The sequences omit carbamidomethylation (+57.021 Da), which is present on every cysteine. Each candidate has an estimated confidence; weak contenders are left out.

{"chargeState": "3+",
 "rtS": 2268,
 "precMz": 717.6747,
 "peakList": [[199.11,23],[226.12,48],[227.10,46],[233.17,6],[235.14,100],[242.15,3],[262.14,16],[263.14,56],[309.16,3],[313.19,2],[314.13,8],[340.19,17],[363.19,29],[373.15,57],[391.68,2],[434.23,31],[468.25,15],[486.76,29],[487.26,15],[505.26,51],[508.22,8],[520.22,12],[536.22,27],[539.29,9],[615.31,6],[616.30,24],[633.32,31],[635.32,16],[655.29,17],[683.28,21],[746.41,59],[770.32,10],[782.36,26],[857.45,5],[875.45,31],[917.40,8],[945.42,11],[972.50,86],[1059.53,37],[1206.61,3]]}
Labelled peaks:
199.11	int. PE-CO
226.12	int. PQ
227.10	int. PE
235.14	a2
242.15	int. LQ
262.14	y2
263.14	b2
313.19	int. LQA
314.13	int. SPE
340.19	int. PEL
363.19	y3
373.15	int. PQM(ox)
434.23	y4
468.25	int. PELQ
486.76	y9^2+
505.26	y5
520.22	int. FPQM(ox)
536.22	int. PQM(ox)Y
539.29	int. PELQA
615.31	y6-H2O
616.30	y6-NH3
633.32	y6
635.32	b5
683.28	int. PQM(ox)YF
746.41	y7
770.32	int. PQM(ox)YFS
782.36	b6
857.45	y8-H2O
875.45	y8
945.42	b7
972.50	y9
1059.53	y10
1206.61	y11
ID: YVFPQM(ox)YFSPELQAATDK
Conf.: 99%
Mods: oxidation on M6 | Backbone bonds with an ion: 13 of 17 | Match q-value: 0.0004 | Taxon: Leishmania mexicana | Measured neutral mass: 2150.002 Da

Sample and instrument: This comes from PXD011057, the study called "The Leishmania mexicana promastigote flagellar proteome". The specimen is from Leishmania mexicana MHOM/GT/2001/U1103. The sample: run type: fraction series; time: promastigote stage; material: deflagellated cell bodies; extract: detergent-soluble (1% octylglucoside supernatant); fraction: gel slice 3. Enzyme: trypsin. MS used: Q Exactive.